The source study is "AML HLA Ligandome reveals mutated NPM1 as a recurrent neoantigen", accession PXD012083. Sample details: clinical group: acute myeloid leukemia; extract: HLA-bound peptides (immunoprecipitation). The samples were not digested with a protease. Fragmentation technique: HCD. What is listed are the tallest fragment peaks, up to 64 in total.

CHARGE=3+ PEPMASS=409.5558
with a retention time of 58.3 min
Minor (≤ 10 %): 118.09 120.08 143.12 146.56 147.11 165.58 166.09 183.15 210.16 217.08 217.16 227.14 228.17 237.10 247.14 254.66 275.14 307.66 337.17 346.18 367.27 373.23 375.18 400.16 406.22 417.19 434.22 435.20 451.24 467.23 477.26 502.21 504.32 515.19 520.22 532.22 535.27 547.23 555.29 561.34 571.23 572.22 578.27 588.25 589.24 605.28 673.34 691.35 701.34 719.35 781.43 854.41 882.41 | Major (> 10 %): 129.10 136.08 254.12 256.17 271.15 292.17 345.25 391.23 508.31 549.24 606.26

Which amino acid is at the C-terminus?
Valine (V)

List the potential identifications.
NRYDGIYKVV, firm, 99%

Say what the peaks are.
y1: 118.09
imm Y: 136.08
y2: 217.16
internal-KV: 228.17
b2-NH3: 254.12
y4²⁺: 254.66
b2: 271.15
internal-YK: 292.17
y3: 345.25
internal-YKV: 391.23
a3: 406.22
b3-NH3: 417.19
b3: 434.22
internal-IYKV: 504.32
y4: 508.31
b4-NH3: 532.22
b4: 549.24
b9²⁺: 555.29
a5: 578.27
b5-H2O: 588.25
b5-NH3: 589.24
b5: 606.26
a6: 691.35
b6-H2O: 701.34
b6: 719.35
b7: 882.41